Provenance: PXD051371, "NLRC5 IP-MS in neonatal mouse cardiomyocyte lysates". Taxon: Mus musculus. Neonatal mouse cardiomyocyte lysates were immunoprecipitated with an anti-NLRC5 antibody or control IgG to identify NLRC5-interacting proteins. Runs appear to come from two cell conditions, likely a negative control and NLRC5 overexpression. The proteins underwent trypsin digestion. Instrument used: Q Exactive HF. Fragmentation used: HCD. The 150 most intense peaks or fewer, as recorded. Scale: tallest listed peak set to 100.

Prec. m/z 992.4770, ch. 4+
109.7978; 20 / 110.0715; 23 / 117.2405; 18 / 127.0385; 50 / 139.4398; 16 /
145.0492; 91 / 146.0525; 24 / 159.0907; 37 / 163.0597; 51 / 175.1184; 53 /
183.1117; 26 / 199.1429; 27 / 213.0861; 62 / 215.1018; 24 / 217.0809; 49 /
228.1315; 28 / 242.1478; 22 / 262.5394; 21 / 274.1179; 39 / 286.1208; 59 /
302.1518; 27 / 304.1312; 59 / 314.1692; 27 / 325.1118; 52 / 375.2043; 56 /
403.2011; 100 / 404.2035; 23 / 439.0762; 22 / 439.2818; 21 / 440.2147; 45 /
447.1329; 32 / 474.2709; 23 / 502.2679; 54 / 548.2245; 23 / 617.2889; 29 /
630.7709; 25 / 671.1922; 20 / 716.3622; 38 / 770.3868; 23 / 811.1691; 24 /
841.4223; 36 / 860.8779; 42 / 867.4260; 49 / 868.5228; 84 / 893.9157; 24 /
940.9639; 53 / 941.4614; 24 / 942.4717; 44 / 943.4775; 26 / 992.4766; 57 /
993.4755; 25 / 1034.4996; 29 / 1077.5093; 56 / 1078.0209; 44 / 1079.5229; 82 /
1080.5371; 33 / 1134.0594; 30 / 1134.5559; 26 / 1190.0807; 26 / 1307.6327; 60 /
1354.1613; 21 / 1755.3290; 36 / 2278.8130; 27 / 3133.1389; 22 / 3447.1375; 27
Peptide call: VTCVVVDVSEDDPDVQISWFVNNVEVHTAQTQTHR, strong
Formula: C171H264N48O59S
Calculated mass: 3965.8854 Da
Precursor mass error: -1.6 ppm
Bonds covered: 14 of 34
Order not shown by the fragments: V1-C3, V6-D7, V8-Q16, S18-W19, V21-V24, E25-V26, Q30-H34
Annotated peaks: 110.0715 is H immonium, 159.0907 is W immonium, 175.1184 is y1, 183.1117 is b2-H2O, 199.1429 is internal-VV, 213.0861 is internal-DP, 215.1018 is internal-VD, 217.0809 is internal-SE, 228.1315 is internal-VQ, 242.1478 is internal-QI, 274.1179 is internal-SW, 286.1208 is b3-H2O, 302.1518 is internal-CVV, 304.1312 is b3, 314.1692 is internal-VVD, 375.2043 is a4, 403.2011 is b4, 404.2035 is b4 iso1, 440.2147 is internal-PDVQ, 447.1329 is internal-SEDD, 474.2709 is a5, 502.2679 is b5, 716.3622 is b7, 770.3868 is y6, 841.4223 is y7, 867.4260 is y15++, 940.9639 is y16++, 941.4614 is y16++ iso1, 942.4717 is y8, 943.4775 is y8 iso1, 992.4766 is prec++++, 1077.5093 is y18++, 1079.5229 is y9, 1134.0594 is y19++, 1134.5559 is y19++ iso1, 1307.6327 is y11